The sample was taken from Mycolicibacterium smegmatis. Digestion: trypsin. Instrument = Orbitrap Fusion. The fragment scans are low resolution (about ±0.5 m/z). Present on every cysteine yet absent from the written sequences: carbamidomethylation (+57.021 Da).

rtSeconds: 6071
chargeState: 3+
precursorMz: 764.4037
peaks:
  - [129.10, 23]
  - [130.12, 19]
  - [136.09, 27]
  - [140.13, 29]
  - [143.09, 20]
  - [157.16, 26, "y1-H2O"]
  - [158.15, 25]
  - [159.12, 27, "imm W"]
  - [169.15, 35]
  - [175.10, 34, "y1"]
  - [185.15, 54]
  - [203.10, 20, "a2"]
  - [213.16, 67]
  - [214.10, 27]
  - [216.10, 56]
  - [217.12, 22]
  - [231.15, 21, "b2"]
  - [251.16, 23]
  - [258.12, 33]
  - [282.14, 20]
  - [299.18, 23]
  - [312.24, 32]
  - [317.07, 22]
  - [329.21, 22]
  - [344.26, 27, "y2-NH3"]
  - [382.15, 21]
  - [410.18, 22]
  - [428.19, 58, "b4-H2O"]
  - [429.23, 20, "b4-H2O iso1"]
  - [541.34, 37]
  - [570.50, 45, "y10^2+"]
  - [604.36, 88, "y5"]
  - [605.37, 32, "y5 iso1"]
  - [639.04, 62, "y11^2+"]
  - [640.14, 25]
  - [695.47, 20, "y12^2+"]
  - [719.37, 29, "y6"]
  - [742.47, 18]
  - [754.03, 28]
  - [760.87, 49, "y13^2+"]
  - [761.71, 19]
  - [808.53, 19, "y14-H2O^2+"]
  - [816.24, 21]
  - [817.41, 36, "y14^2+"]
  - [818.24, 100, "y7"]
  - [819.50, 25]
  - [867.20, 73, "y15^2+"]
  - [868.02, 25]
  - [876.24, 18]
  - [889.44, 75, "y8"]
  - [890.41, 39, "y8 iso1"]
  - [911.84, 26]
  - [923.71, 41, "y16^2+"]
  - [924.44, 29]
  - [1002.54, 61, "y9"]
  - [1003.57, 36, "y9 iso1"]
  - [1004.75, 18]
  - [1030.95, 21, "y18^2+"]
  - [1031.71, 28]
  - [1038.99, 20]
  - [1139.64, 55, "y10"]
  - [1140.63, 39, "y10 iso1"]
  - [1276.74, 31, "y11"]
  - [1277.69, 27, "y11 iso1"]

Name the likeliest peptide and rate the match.
ETSQLVLMIHHLAVDGVSWR (confidence 99%)

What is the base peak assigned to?
m/z 818.24 is identified as y7, representing the last 7 residues (VDGVSWR), charge 1+.

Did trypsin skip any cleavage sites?
It has none.

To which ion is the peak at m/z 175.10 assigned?
m/z 175.10 is assigned as y1, that is, the last residue (R), charge 1+.